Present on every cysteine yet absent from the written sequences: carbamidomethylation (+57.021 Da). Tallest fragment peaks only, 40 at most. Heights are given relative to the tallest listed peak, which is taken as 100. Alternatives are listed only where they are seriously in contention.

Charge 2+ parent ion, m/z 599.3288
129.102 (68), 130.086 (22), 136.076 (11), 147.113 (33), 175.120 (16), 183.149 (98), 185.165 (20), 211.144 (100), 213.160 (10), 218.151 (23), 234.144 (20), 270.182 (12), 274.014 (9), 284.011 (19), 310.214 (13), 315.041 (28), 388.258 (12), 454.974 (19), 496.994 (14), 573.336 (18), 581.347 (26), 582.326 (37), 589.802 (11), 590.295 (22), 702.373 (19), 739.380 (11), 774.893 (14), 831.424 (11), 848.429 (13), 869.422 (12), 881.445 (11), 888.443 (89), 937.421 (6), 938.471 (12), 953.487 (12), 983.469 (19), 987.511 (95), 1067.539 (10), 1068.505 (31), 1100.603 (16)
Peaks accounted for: 147.113 = y1 +K, 218.151 = y2 +A, 388.258 = y4 +AV, 573.336 = y7 +GGA, 702.373 = y8 +E, 831.424 = y9 +E, 888.443 = y10 +G, 987.511 = y11 +V, 1100.603 = y12 +L, 211.144 = b2 +PL, 310.214 = b3 +V, 881.445 = b10, 129.102 = y1-H2O, 130.086 = y1-NH3, 183.149 = a2, 185.165 = internal-LV-CO, 213.160 = internal-LV, 270.182 = internal-LVG
Call: PLVGEEGGAAVAK (99%)
Mods: none | Precursor mass error: +2.5 ppm | Backbone bonds with an ion: 10 of 12 | Protein match: Interleukin-17 receptor A (IL17RA, Q96F46) | Precursor neutral mass: 1196.643 Da | Order not fixed by the main ion series: G7-A9

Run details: Material from Homo sapiens was analysed. Frag. method: HCD.